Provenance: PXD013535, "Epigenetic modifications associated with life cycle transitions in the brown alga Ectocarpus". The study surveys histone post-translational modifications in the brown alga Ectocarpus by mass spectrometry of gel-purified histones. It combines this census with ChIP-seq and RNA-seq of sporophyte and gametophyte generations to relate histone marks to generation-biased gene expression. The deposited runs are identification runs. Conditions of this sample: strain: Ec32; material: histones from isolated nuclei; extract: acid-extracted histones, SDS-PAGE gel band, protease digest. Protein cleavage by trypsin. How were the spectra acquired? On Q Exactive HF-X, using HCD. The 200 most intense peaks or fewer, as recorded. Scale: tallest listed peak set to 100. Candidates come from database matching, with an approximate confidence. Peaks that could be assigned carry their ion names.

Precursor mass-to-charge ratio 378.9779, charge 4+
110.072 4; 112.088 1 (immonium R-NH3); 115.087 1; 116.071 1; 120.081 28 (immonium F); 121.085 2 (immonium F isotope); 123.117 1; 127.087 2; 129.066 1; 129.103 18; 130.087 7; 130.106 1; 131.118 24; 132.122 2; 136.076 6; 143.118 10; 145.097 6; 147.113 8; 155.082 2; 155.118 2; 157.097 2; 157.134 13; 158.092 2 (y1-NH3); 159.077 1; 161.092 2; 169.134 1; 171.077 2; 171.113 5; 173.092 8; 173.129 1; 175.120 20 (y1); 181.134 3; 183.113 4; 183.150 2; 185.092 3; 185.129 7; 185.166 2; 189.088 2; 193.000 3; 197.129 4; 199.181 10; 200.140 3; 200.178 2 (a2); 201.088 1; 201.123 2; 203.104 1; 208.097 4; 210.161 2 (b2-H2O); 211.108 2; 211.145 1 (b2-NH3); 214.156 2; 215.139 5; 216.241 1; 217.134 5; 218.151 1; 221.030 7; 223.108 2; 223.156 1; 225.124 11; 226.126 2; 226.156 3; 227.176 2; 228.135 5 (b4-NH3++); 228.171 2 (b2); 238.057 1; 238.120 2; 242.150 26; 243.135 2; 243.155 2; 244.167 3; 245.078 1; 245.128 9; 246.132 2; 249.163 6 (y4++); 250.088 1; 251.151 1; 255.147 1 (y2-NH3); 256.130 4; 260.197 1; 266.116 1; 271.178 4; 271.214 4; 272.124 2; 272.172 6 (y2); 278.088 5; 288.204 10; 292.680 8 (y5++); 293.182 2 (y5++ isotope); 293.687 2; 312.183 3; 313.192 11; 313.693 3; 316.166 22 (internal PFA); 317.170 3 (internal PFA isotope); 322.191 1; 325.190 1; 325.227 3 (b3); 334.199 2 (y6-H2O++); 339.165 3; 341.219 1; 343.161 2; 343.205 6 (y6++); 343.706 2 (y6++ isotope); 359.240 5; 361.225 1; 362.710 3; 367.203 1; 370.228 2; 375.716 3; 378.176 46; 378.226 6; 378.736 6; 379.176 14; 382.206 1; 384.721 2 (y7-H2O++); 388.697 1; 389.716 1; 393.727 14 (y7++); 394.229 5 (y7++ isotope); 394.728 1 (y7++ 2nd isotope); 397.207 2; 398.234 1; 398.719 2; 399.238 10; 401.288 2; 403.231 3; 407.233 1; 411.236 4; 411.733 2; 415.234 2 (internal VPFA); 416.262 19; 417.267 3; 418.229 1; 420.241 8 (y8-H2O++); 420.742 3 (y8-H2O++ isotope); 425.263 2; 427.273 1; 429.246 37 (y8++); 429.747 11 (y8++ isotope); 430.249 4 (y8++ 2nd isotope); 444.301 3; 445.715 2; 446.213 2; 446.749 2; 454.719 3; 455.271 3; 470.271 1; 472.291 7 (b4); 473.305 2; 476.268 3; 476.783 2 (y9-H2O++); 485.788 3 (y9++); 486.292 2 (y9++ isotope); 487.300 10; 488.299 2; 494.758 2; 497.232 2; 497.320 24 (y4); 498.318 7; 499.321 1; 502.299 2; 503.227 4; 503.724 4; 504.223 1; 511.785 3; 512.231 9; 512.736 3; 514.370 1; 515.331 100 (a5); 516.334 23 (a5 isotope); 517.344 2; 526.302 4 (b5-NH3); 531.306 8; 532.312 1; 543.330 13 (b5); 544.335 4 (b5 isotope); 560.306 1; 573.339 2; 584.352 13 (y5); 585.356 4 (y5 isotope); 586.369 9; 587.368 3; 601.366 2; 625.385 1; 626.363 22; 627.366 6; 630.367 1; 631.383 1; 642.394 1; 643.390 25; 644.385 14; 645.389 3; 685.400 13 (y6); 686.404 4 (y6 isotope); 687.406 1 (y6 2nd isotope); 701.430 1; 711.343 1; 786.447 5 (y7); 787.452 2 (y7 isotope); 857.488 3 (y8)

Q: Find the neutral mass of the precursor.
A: 1511.882 Da; that is (m/z − 1.00728) times 4.

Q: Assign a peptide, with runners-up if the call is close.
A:
1) KVPFAIATTSPKPR 99%

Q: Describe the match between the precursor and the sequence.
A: The error is +0.1 ppm, given a calculated m/z of 378.9779.